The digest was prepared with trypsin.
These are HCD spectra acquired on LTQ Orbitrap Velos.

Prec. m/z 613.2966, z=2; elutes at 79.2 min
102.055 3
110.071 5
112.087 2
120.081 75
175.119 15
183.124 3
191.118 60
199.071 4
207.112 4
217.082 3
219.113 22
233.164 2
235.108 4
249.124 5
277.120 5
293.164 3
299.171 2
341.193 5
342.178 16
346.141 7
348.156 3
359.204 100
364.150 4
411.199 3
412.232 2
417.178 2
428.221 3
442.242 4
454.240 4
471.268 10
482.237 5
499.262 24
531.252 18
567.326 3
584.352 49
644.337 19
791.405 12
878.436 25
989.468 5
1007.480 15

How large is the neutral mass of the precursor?
(m/z − 1.00728) × 2 = 1224.579 Da.

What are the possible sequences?
AFESFLGDPSR
P(correct): 99%
Not ruled out: none

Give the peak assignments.
- y1, 175.119
- y3, 359.204
- y5, 531.252
- y6, 644.337
- y7, 791.405
- y8, 878.436
- y9, 1007.480
- b2, 219.113
- b3, 348.156
- y3-18, 341.193
- y3-17, 342.178
- y9-18, 989.468
- b4-18, 417.178
- a2, 191.118
- internal ES-18, 199.071
- internal SF-28, 207.112
- internal ES, 217.082
- internal SF, 235.108
- internal FE-28, 249.124
- internal FE, 277.120
- internal FES-18, 346.141
- internal FES, 364.150
- Imm-E, 102.055
- Imm-R-17, 112.087
- Imm-F, 120.081

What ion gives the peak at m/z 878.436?
Ion y8 is the peak at m/z 878.436: the last 8 residues (SFLGDPSR), charge 1+.

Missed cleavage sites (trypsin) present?
No missed sites.

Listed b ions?
b2 and b3.

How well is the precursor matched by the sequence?
The calculated m/z equals 613.2960; accordingly, the error equals +0.9 ppm.